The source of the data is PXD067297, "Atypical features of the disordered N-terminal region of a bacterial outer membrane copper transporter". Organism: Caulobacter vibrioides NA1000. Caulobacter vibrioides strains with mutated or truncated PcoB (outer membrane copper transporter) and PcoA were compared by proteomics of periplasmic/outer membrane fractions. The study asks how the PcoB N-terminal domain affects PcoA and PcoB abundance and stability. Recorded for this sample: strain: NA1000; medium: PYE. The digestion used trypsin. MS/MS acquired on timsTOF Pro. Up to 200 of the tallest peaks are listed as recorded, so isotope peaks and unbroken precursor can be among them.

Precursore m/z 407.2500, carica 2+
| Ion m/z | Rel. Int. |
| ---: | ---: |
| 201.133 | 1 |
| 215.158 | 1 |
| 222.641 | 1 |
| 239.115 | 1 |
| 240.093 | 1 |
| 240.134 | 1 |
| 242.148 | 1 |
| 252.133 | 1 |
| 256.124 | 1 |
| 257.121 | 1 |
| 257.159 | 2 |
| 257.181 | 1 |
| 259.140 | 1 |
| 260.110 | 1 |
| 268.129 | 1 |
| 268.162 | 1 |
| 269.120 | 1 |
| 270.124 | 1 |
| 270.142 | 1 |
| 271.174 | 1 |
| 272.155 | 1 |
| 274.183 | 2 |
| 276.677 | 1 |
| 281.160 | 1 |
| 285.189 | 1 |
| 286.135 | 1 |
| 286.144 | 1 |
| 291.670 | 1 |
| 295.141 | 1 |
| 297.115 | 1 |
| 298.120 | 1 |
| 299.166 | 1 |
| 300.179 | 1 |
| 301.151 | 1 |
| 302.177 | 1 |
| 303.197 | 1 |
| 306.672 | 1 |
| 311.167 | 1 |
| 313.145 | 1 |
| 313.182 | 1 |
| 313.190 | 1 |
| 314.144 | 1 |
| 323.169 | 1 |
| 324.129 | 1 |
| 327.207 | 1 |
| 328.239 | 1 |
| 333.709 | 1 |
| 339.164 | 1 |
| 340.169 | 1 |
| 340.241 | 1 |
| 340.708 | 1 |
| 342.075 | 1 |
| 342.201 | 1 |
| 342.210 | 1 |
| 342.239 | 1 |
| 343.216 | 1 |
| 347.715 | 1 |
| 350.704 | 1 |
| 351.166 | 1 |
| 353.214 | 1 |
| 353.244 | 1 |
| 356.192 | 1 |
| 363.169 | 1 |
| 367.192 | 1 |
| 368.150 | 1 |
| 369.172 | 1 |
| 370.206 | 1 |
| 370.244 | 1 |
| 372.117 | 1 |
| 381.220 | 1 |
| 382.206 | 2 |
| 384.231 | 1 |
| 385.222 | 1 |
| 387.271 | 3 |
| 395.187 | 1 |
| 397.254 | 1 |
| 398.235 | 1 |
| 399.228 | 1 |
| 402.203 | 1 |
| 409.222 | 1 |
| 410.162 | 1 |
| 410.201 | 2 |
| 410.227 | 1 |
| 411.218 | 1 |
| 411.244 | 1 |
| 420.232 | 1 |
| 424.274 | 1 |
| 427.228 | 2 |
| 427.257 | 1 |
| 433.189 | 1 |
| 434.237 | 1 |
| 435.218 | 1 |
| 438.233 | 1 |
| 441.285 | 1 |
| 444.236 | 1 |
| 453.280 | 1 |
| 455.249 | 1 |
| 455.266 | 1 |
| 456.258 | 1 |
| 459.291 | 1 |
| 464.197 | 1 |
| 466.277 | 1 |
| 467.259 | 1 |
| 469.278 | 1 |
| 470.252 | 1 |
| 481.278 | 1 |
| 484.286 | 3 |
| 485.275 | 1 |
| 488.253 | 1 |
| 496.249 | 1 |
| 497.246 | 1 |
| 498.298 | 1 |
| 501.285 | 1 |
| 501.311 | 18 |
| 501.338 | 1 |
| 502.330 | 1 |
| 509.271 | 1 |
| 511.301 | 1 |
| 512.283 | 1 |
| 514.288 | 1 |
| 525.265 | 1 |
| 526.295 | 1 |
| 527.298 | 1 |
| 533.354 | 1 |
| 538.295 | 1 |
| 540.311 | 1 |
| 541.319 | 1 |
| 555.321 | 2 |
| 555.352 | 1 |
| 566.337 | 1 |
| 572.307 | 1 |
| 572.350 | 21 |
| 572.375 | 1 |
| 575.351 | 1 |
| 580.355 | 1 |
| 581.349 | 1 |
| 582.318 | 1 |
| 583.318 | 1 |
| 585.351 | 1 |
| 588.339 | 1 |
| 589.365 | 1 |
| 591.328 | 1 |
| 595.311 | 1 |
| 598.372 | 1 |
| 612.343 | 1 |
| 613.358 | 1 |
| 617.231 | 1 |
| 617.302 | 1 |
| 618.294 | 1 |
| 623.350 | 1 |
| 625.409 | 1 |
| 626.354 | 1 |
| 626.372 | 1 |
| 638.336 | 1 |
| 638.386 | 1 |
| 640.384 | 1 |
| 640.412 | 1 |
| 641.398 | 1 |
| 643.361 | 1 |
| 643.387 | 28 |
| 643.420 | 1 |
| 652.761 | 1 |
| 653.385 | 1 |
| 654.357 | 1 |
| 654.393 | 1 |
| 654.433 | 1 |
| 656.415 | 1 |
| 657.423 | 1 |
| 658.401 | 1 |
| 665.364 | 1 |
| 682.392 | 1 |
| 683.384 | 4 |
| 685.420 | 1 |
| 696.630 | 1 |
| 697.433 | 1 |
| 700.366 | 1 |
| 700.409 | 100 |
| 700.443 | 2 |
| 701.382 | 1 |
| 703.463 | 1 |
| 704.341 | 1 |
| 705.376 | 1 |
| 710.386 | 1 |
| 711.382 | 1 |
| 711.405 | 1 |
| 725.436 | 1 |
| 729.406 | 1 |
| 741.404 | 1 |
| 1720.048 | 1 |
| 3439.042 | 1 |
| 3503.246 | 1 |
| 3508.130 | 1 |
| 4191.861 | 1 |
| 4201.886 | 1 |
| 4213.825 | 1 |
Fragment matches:
274.183	y2 +VR
387.271	y3 +I
501.311	y4 +N
572.350	y5 +A
643.387	y6 +A
700.409	y7 +G
350.704	y7++
242.148	b3 +LGA
313.190	b4 +A
427.228	b5 +N
540.311	b6 +I
257.159	y2-NH3
370.244	y3-NH3
484.286	y4-NH3
555.321	y5-NH3
626.354	y6-NH3
683.384	y7-NH3
409.222	b5-H2O
410.201	b5-NH3
314.144	internal-GAAN
370.206	internal-AANI
Suggested sequence: LGAANIVR
Probability: 99%
PTMs: none
Chemical formula: C35H64N12O10
Theoretical neutral mass: 812.4868 Da
Explained intensity: 79%
Protein match: TonB-dependent outer membrane receptor (CCNA_01155, A0A0H3C8S1)
Taxon: Caulobacter vibrioides
Neutral mass: 812.485 Da